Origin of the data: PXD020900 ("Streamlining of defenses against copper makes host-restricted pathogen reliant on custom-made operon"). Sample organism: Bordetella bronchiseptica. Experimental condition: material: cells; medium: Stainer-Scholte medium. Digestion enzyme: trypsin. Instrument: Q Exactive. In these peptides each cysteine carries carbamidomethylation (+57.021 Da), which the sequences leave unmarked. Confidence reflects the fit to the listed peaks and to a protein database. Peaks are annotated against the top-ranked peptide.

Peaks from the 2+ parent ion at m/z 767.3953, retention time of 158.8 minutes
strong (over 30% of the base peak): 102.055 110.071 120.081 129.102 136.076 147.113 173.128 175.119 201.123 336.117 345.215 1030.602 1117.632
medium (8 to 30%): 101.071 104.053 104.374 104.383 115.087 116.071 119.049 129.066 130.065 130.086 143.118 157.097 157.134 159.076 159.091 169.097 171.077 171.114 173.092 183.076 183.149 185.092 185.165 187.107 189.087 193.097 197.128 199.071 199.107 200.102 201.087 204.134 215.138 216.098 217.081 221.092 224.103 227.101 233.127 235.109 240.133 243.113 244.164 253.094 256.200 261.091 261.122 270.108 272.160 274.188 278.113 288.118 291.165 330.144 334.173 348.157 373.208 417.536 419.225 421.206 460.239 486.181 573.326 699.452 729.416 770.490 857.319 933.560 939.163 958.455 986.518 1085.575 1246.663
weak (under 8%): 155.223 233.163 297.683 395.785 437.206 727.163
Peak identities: 102.055 is a_1, 136.076 is imm Y, 175.119 is y_1, 189.087 is a_2, 199.071 is b_2-H2O, 217.081 is b_2, 270.108 is b_3-H2O, 274.188 is y_2, 288.118 is b_3, 330.144 is int SPY-H2O, 348.157 is int SPY, 486.181 is b_5-H2O, 699.452 is y_6, 770.490 is y_7, 933.560 is y_8, 1030.602 is y_9, 1117.632 is y_10, 1246.663 is y_11
Best candidate: ESAESPYANVLVVR
Match probability: 0.99
Calculated mass: 1532.7835 Da
Precursor mass error: -4.8 ppm
Intensity explained: 30%
Bond coverage: 9 of 13
Protein: Lipoprotein (L490_3984, A0ABR4RAB7)
Organism: Bordetella bronchiseptica
Neutral mass: 1532.776 Da